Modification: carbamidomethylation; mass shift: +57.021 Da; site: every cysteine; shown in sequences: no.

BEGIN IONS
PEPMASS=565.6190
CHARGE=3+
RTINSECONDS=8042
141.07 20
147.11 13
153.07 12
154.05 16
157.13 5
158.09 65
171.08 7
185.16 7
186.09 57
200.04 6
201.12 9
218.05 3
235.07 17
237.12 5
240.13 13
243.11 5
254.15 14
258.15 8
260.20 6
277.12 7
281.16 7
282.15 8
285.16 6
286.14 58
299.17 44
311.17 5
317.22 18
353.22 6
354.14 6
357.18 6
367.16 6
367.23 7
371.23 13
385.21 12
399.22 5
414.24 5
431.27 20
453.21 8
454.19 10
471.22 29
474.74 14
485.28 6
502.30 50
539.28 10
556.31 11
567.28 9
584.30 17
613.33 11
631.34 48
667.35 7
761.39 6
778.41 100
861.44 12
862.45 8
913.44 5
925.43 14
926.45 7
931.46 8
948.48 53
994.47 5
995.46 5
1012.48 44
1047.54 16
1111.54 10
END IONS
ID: NAIGDIVSM[+15.9949]FEANGLK (confidence 99%)
Modified residues: oxidation on M9; Elemental formula: C73H119N19O25S; Mass error: +0.4 ppm; Bond coverage: 12 of 15; Protein: Nucleoside diphosphate kinase (ndk, Q6MGU4); Organism: Bdellovibrio bacteriovorus
Peak labels:
- y1+, 147.11
- a2+, 158.09
- b2+, 186.09
- int SM[+15.9949], 235.07
- int ANG, 243.11
- y2+, 260.20
- int FE, 277.12
- b3-H2O+, 281.16
- b3-NH3+, 282.15
- int NGL, 285.16
- int IGD, 286.14
- b3+, 299.17
- y3+, 317.22
- int AIGD, 357.18
- int GDIV, 385.21
- int IGDI, 399.22
- y4-NH3+, 414.24
- y4+, 431.27
- b5-H2O+, 453.21
- b5-NH3+, 454.19
- b5+, 471.22
- y5-NH3+, 485.28
- y5+, 502.30
- a6+, 556.31
- b6-NH3+, 567.28
- b6+, 584.30
- y6-H2O+, 613.33
- y6+, 631.34
- y7-NH3+, 761.39
- y7+, 778.41
- y9-CH4SO+, 948.48
- y9-H2O+, 994.47
- y9+, 1012.48
- y10+, 1111.54

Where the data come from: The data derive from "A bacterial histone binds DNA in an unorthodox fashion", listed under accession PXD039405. Sample details: organism: Bdellovibrio bacteriovorus; material: cells; extract: whole cell extract; method: Q Exactive, HCD, 120 min gradient. The digestion used trypsin. Tandem mass spectra were obtained by HCD.